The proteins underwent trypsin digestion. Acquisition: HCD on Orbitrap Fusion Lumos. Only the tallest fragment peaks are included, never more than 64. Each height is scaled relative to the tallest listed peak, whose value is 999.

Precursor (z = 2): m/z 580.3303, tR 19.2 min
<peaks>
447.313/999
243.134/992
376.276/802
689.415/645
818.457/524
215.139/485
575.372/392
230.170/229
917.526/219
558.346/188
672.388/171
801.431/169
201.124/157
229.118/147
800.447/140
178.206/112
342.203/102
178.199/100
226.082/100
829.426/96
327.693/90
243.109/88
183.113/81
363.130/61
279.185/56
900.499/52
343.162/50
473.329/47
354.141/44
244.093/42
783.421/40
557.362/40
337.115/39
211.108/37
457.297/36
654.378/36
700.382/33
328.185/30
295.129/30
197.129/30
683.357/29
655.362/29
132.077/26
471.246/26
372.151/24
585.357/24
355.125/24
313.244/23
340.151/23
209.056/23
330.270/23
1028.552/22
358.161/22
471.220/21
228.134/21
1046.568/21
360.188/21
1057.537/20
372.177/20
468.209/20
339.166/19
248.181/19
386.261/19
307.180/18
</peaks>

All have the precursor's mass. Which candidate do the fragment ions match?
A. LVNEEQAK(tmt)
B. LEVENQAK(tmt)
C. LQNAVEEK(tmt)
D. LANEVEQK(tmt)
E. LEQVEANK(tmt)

The answer is B.

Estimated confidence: firm, 99%
Annotation: internal EV-28 (201.124), internal EV-18 (211.108), a2 (215.139), internal EN-18 (226.082), internal EV (229.118), cleaved tag (230.170), internal NQ (243.109), b2 (243.134), internal EN (244.093), internal EVE-18 (340.151), b3 (342.203), internal VEN (343.162), internal ENQ-18 (354.141), internal EVE (358.161), internal ENQ (372.151), y1 (376.276), y2 (447.313), internal VENQ (471.220), b4 (471.246), y3-18 (557.362), y3-17 (558.346), y3 (575.372), y4-17 (672.388), y4 (689.415), y5-18 (800.447), y5-17 (801.431), y5 (818.457), y6-17 (900.499), y6 (917.526), y7-18 (1028.552), y7 (1046.568)